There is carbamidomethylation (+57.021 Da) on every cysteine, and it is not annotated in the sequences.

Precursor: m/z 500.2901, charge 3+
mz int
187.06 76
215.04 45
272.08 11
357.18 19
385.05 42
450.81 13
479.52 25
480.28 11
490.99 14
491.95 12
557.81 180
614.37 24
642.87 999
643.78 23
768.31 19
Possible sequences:
#1 TIGILTK[Label:2H(4)]PDLM[Oxidation]DR[Label:13C(6)]: fairly confident, 90%
Molecular formula: C58[13C]6H109[2H]4N17O21S
Theoretical neutral mass: 1497.8470 Da
Share of listed intensity explained: 90%
Backbone bonds with an ion: 4 of 12
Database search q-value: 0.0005
Protein match: Interferon-induced GTP-binding protein Mx2 (MX2, P20592)
Protein positions: 289-301
Neutral mass: 1497.848 Da
Order taken from the database: T1-I2, L5-K7, P8-R13
Explained peaks:
* 768.31 = y6
* 557.81 = y9²⁺
* 614.37 = y10²⁺
* 642.87 = y11²⁺
* 215.04 = b2
* 272.08 = b3
* 187.06 = a2

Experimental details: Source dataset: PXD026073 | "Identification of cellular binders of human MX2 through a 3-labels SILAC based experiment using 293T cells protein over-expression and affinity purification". The sample was prepared from Homo sapiens. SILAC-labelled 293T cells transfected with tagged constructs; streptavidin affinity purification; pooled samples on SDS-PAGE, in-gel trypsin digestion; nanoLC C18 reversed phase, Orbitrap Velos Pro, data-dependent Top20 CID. Experimental condition: strain: 293T; material: cell lysate; extract: streptavidin affinity purification. Enzyme used for proteolysis: trypsin. The peptides were measured on LTQ Orbitrap Velos. Fragment masses are of low resolution, good to about 0.5 m/z.